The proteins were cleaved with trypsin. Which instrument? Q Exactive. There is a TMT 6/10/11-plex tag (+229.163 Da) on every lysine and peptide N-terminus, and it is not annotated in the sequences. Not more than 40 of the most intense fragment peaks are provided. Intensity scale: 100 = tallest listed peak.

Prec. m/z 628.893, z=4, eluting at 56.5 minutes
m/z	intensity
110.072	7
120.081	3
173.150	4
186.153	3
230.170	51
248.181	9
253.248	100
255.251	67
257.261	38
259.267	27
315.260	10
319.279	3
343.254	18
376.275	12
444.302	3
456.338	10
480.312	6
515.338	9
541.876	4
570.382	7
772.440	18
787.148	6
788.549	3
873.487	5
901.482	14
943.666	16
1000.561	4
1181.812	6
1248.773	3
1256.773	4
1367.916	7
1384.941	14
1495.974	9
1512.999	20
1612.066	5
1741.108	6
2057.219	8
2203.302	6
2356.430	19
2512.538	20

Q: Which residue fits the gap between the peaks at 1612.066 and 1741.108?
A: They sit 129.042 apart, and that matches glutamate (E) (residue mass 129.043).

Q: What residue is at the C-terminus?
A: K = lysine.

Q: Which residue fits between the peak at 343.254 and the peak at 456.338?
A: Spacing 113.084 -> leucine or isoleucine (L/I), residue mass 113.084.

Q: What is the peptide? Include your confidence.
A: IINSDEVQSVVRPIKK
Est. probability: 99%

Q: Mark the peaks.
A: 230.17: intact tag | 315.26: a1 | 343.25: b1 | 376.28: y1 | 456.34: b2 | 541.88: y5-NH3 2+ | 570.38: b3 | 772.44: b5 | 873.49: a6 | 901.48: b6 | 943.67: y4 | 1181.81: y6-NH3 | 1256.77: p 2+ | 1367.92: y8-NH3 | 1384.94: y8 | 1495.97: y9-NH3 | 1513.00: y9 | 1612.07: y10 | 1741.11: y11 | 2057.22: y14 | 2512.54: p